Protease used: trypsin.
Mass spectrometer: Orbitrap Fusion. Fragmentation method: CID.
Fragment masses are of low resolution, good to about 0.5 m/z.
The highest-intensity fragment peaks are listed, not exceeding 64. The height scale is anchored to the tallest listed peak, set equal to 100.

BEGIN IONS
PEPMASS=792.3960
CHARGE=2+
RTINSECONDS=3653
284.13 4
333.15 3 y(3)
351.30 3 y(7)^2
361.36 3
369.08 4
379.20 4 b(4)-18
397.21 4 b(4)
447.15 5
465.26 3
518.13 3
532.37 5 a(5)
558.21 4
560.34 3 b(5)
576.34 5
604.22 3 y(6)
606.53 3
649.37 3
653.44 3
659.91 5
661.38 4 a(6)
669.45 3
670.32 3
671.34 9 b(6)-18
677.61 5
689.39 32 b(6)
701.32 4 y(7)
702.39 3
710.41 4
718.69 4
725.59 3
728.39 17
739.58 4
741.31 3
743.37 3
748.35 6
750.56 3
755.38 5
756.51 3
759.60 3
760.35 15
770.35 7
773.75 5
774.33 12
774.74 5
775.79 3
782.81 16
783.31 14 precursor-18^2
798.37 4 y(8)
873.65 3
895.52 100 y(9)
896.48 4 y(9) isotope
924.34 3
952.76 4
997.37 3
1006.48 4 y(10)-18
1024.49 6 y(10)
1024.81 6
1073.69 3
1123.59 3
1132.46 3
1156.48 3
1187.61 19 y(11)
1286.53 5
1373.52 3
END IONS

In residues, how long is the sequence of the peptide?
Residue count: 15.

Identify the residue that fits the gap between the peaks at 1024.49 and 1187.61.
The spacing of 163.12 matches tyrosine (Y), whose residue mass is 163.06.

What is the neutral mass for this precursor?
The expression (m/z − 1.00728) × 2 evaluates to 1582.777 Da.

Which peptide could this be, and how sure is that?
LPSVYEPPPPSSDAK [0.99]

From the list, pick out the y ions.
y3, y6, y7, y8, y9, y10 and y11.